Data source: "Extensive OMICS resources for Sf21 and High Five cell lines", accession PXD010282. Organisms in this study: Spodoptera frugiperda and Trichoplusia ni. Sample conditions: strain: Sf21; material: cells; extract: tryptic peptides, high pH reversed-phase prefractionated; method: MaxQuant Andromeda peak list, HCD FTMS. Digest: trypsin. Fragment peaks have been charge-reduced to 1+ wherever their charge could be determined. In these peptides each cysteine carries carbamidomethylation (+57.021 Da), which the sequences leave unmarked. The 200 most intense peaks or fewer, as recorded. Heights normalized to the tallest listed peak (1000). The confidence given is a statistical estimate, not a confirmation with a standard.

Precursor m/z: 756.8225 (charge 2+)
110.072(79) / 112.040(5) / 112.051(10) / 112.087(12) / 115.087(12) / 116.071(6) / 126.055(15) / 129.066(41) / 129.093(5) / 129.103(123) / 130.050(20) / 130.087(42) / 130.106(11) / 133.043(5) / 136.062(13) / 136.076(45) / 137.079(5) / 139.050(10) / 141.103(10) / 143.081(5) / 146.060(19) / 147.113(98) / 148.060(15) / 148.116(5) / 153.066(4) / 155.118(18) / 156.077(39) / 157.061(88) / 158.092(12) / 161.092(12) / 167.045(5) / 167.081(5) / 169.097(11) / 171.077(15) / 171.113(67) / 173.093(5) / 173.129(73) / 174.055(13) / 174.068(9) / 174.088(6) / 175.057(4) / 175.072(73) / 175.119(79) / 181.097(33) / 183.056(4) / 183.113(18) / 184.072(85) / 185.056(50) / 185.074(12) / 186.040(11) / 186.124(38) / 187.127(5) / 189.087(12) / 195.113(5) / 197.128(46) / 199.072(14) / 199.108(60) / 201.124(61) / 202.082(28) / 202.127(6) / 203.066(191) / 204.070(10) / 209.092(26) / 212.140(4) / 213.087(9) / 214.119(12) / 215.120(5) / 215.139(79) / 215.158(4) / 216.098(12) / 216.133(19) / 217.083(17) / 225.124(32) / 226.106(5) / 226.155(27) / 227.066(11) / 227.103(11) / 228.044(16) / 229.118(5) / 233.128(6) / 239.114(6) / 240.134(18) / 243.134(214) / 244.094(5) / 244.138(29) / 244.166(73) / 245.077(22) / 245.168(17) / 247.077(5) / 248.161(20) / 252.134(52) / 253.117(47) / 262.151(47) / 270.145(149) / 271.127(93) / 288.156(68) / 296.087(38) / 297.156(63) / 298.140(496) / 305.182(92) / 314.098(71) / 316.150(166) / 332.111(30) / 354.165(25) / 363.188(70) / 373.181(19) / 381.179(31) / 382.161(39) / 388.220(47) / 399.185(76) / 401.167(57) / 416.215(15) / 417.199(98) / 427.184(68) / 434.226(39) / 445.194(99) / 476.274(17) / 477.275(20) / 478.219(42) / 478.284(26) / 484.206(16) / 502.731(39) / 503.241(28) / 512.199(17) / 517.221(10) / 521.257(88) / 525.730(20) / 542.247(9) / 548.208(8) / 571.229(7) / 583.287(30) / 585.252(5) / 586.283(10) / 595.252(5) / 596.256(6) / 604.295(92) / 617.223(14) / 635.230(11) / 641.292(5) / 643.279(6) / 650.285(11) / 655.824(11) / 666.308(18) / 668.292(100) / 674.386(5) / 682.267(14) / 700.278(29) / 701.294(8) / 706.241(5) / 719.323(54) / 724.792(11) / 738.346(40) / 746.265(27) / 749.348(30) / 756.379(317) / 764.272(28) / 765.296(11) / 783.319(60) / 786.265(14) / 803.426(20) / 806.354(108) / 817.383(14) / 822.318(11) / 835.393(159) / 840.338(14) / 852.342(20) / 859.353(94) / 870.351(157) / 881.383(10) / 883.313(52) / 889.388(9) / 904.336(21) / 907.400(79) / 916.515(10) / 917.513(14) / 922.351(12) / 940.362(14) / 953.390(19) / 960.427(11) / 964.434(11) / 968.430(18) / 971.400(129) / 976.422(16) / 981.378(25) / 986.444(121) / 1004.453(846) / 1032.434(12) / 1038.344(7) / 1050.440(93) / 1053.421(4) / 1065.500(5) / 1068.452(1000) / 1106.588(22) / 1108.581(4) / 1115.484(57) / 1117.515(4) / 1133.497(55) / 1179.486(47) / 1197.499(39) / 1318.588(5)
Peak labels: 147.113 (y1) | 248.161 (y2) | 305.182 (y3) | 434.226 (y4) | 521.257 (y5) | 668.292 (y6) | 783.319 (y7) | 870.351 (y8) | 971.400 (y9) | 1068.452 (y10) | 1197.499 (y11) | 203.066 (b2) | 316.150 (b3) | 445.194 (b4) | 542.247 (b5) | 129.103 (y1-H2O) | 130.087 (y1-NH3) | 416.215 (y4-H2O) | 417.199 (y4-NH3) | 604.295 (y6-CH4SO) | 650.285 (y6-H2O) | 719.323 (y7-CH4SO) | 806.354 (y8-CH4SO) | 852.342 (y8-H2O) | 907.400 (y9-CH4SO) | 953.390 (y9-H2O) | 1004.453 (y10-CH4SO) | 1050.440 (y10-H2O) | 1133.497 (y11-CH4SO) | 1179.486 (y11-H2O) | 185.056 (b2-H2O) | 186.040 (b2-NH3) | 298.140 (b3-H2O) | 427.184 (b4-H2O) | 175.072 (a2) | 288.156 (a3) | 161.092 (int TS-CO) | 171.077 (int TS-H2O) | 171.113 (int PT-CO) | 173.129 (int SL-CO) | 181.097 (int PT-H2O) | 183.113 (int SL-H2O) | 189.087 (int TS) | 199.072 (int SE-H2O) | 199.108 (int PT) | 201.124 (int SL) | 209.092 (int EP-H2O) | 215.139 (int LE-CO) | 217.083 (int SE) | 225.124 (int LE-H2O) | 227.103 (int EP) | 243.134 (int LE) | 401.167 (int PTSD) | 635.230 (int PTSDM(+15.99)S) | 130.106 (y1-H2O 13C) | 148.116 (y1 13C) | 202.127 (int SL 13C) | 204.070 (b2 13C) | 244.138 (int LE 13C)
Possible sequences:
1. N(+0.98)SLEPTSDM(+15.99)SEGTK (confidence 99%)
Share of listed intensity explained: 60%
Cleavages seen: 12 of 13
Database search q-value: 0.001
Measured neutral mass: 1511.630 Da
Stretches of unproven order: N1-S2